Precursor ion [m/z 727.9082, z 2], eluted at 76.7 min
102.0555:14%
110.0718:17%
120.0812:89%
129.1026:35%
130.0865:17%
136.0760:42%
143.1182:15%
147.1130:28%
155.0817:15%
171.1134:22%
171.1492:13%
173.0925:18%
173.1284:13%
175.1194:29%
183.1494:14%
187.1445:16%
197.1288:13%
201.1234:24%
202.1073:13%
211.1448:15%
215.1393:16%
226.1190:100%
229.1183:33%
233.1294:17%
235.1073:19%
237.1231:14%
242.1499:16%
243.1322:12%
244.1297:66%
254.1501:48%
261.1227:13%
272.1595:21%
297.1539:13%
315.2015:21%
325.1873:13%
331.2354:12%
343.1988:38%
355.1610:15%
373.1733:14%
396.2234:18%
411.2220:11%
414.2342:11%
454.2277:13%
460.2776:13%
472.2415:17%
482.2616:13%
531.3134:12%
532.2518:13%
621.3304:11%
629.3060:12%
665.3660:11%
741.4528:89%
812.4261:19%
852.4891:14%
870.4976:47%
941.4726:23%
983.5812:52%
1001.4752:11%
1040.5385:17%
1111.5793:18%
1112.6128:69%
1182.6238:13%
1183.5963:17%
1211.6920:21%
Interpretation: GSVVEIEPLAEAIK (prob. 99%)
Modified residues: none
Chemical formula: C65H111N15O22
Mass error: -0.7 ppm
Share of listed intensity explained: 54%
Cleavages seen: 9 of 13
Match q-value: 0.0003
Precursor neutral mass: 1453.802 Da
Order not fixed by the main ion series: G1-V3, P8-L9, A12-I13
Peak assignments:
226.1190  b3-H2O
741.4528  y7
1112.6128  y10
244.1297  b3
983.5812  y9
870.4976  y8
343.1988  b4
129.1026  y1-H2O
229.1183  int(VE)
147.1130  y1
201.1234  int(VE-CO)
1211.6920  y11
315.2015  a4
130.0865  y1-NH3
472.2415  b5
215.1393  int(EI-CO)
211.1448  int(PL)
183.1494  int(PL-CO)
102.0555  imm E
852.4891  y8-H2O
325.1873  b4-H2O
460.2776  y4
482.2616  int(PLAEA)
454.2277  b5-H2O
331.2354  y3
531.3134  y5
243.1322  int(EI)
411.2220  int(EPLA)

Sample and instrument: The protease here was trypsin. Fragmentation by HCD; spectra measured on Q Exactive HF-X.